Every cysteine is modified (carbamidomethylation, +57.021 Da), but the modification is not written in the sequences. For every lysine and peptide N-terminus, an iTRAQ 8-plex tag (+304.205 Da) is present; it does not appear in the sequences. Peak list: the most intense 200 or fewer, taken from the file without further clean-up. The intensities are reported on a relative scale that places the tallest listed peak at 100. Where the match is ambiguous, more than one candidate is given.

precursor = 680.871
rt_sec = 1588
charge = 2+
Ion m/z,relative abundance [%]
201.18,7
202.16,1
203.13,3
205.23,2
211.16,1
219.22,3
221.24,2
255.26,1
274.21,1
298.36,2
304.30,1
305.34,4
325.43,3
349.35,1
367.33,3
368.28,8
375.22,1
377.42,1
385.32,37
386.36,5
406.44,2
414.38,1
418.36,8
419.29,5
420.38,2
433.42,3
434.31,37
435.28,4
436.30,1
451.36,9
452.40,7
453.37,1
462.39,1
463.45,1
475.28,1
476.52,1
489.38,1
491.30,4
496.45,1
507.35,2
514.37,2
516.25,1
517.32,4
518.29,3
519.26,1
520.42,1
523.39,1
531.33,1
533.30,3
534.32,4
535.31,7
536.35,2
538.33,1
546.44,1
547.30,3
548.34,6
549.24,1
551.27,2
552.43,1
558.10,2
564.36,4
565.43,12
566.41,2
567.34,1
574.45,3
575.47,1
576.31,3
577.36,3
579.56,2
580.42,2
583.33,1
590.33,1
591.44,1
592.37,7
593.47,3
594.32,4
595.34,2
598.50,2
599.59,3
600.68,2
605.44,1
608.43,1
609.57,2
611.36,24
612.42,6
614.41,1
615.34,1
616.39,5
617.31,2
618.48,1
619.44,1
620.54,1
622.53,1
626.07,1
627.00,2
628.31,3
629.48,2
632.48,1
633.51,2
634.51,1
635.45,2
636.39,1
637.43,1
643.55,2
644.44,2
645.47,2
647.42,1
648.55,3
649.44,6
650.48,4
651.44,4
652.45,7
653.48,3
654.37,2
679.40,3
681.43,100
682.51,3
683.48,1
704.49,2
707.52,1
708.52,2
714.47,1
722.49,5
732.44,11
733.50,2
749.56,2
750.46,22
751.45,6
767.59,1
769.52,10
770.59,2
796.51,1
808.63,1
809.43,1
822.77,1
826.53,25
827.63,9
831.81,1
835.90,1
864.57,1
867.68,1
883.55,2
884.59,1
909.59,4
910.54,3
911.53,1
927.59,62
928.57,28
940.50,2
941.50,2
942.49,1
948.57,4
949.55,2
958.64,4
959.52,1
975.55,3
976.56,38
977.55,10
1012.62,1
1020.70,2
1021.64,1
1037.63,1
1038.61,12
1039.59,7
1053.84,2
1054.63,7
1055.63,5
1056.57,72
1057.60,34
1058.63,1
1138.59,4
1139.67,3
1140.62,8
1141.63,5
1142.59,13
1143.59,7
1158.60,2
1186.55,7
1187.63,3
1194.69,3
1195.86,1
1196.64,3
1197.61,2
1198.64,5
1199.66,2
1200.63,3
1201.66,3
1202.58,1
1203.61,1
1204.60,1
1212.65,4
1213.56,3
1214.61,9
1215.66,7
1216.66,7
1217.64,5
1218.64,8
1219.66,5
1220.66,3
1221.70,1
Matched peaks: [(927.59, "y9"), (976.56, "b7"), (385.32, "y3"), (434.31, "b1"), (928.57, "y9+i"), (826.53, "y8"), (611.36, "y5"), (750.46, "b5"), (732.44, "b5-H2O"), (977.55, "b7+i"), (769.52, "y7"), (827.63, "y8+i"), (368.28, "y3-NH3"), (535.31, "b2"), (1186.55, "b9"), (592.37, "b3"), (612.42, "y5+i"), (386.36, "y3+i"), (651.44, "a4"), (517.32, "b2-H2O"), (435.28, "b1+i"), (564.36, "a3"), (909.59, "y9-H2O"), (1187.63, "b9+i"), (367.33, "y3-H2O"), (574.45, "b3-H2O"), (770.59, "y7+i"), (733.50, "b5-H2O+i"), (536.35, "b2+i"), (514.37, "y4"), (507.35, "a2"), (575.47, "b3-H2O+i")]
Call: ETGSAPEPIR (secure)
Calculated monoisotopic mass: 1359.7301 Da; Backbone bonds with an ion: 7 of 9; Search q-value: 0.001; Protein: Inositol-trisphosphate 3-kinase B (Itpkb, P42335); Protein positions: 345-354; Neutral mass: 1359.727 Da

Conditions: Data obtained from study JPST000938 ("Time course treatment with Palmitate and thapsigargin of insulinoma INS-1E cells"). The sample was prepared from Rattus rattus. Recorded for this sample: material: INS-1E insulinoma cells; strain: INS-1E. The peptides result from digestion with trypsin. MS2 spectra: CID, acquired on LTQ Orbitrap Velos. Expect fragment mass errors of up to 0.5 m/z.